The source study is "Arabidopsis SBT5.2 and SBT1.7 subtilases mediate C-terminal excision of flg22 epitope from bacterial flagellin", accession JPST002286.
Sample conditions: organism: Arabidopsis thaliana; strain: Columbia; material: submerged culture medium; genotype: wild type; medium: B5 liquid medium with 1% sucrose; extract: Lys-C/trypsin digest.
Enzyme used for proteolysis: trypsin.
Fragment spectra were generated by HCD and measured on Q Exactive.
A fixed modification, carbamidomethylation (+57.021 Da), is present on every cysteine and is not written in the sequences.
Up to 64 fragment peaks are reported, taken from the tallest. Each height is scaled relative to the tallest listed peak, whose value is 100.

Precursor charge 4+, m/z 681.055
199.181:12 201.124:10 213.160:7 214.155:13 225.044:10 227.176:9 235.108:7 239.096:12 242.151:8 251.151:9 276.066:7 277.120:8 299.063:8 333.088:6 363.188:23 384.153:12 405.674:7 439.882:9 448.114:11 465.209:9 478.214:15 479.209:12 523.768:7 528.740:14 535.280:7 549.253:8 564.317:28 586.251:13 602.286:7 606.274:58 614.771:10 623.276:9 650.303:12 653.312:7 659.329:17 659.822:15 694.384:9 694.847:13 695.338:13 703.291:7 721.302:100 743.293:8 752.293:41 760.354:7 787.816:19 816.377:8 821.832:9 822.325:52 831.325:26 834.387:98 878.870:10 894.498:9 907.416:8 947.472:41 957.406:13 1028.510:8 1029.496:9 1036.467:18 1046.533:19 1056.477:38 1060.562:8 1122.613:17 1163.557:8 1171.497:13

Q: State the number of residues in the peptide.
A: The peptide is 24 residues long.

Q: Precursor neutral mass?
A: Taking the proton mass 1.00728 off the m/z and then multiplying by 4 gives 2720.191 Da.

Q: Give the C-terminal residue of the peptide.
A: Lysine (K).

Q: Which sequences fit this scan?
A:
1) LHFHDCFVN(+0.98)GCDASLLLDGADSEK 99%

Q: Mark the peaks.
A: 199.181 internal LL-CO, 201.124 internal SL, 227.176 internal LL, 251.151 b2, 276.066 internal DC, 333.088 internal N(+0.98)GC, 363.188 y3, 405.674 b6²⁺, 448.114 internal N(+0.98)GCD, 478.214 y4, 479.209 b7²⁺, 528.740 b8²⁺, 535.280 b4, 549.253 y5, 586.251 b9²⁺, 606.274 y6, 614.771 b10²⁺, 650.303 b5, 703.291 y7-H2O, 721.302 y7, 743.293 b12-H2O²⁺, 752.293 b12²⁺, 787.816 b13²⁺, 816.377 y8-H2O, 822.325 b14-H2O²⁺, 831.325 b14²⁺, 834.387 y8, 878.870 b15-H2O²⁺, 947.472 y9, 957.406 b7, 1036.467 y19²⁺, 1056.477 b8, 1060.562 y10, 1171.497 b9

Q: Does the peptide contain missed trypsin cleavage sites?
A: No missed sites.

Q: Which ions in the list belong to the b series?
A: b2, b4, b5, b6, b7, b8, b9, b10, b12, b13 and b14.